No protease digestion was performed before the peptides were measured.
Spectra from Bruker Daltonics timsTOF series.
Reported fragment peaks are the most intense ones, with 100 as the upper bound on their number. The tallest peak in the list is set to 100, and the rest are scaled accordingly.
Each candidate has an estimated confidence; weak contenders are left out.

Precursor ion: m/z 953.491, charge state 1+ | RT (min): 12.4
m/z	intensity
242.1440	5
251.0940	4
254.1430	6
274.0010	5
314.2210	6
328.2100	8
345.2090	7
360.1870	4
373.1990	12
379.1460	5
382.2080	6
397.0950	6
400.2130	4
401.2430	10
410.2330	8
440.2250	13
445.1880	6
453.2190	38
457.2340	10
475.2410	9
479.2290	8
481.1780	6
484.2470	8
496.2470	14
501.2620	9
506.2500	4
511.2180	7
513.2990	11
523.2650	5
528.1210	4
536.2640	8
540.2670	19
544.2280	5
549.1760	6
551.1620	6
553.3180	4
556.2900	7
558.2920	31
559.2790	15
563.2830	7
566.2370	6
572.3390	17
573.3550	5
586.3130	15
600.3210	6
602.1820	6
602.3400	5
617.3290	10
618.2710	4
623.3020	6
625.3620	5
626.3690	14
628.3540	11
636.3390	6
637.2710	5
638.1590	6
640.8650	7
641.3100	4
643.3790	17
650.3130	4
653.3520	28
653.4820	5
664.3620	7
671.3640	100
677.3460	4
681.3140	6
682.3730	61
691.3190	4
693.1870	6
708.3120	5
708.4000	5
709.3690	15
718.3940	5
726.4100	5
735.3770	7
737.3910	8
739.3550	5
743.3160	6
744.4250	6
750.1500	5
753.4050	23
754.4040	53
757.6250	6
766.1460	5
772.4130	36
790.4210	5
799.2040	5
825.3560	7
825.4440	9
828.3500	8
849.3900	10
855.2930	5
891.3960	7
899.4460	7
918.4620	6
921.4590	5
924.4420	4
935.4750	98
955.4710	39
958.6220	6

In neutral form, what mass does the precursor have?
By the relation M = (m/z − 1.00728) × 1, M is 952.484 Da.

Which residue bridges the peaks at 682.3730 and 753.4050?
It works out to 71.0320, which fits alanine (A) (residue mass 71.0371).

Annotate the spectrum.
682.3730	y6
753.4050	y7
400.2130	b4
457.2340	b5
558.2920	b6
671.3640	b7
772.4130	b8
536.2640	y5-H2O
664.3620	y6-H2O
382.2080	b4-H2O
540.2670	b6-H2O
653.3520	b7-H2O
754.4040	b8-H2O
643.3790	a7
744.4250	a8
935.4750	parent-H2O
373.1990	int. GTLT

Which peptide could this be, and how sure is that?
EAAKGTLTY
Confidence in the match: 0.99
Alternatives: -

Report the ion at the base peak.
At m/z 671.3640: b7, corresponding to the first 7 residues (EAAKGTL), charge 1+.

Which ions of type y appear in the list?
y6 and y7.

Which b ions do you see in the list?
b4, b5, b6, b7 and b8.